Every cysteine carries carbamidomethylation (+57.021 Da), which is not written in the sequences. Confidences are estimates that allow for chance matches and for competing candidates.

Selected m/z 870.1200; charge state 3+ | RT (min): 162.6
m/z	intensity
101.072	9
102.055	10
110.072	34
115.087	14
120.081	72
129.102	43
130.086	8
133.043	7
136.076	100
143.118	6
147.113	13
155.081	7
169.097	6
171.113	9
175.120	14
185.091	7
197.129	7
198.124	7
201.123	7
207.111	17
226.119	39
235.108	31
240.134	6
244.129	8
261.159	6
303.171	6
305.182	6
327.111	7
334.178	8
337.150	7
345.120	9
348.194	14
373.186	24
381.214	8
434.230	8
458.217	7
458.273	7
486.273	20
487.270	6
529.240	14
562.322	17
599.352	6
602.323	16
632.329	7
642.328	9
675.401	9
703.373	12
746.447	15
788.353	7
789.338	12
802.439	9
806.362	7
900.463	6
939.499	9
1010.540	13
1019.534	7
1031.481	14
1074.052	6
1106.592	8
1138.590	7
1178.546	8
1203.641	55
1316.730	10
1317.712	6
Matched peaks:
ion	m/z
y1 +K	147.113
y3 +SA	305.182
y4 +E	434.230
y5 +K	562.322
y6 +I	675.401
y7 +A	746.447
y10 +SCI	1106.592
y11 +P	1203.641
y11^2	602.323
y12 +I	1316.730
b2 +LG	171.113
b3 +Y	334.178
b8	806.362
b10 +PQ	1031.481
b11 +F	1178.546
y1-H2O	129.102
y1-NH3	130.086
y2-NH3	201.123
b8-H2O	788.353
b8-NH3	789.338
a2	143.118
int PS	185.091
int PQ-CO	198.124
int YA-CO	207.111
int PQ	226.119
int YA	235.108
int FI	261.159
int PQF	373.186
int PQFI	486.273
int PQFII	599.352
int PSCIAI	642.328
immonium Q	101.072
immonium E	102.055
immonium F	120.081
immonium C(cam)	133.043
immonium Y	136.076
Sequence: LGYAGNTEPQFIIPSCIAIKESAK with an M+1 precursor - high, 85%
Modified residues: only the fixed ones
Elemental formula: C117H187N29O36S
Calculated mass: 2606.3414 Da
Intensity explained: 71%
Backbone bonds with an ion: 14 of 23
Protein match: Actin-related protein 3 (ACTR3, P61158)
Location: 19-42
Observed mass: 2607.338 Da (M+1 peak)

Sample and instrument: Source species: Homo sapiens. Recorded for this sample: material: peripheral blood mononuclear cells; treatment: inflammatory stimulation; extract: cytoplasmic protein fraction; method: Q Exactive, shotgun LC-MS/MS. Protease: trypsin. Peptides were fragmented with HCD.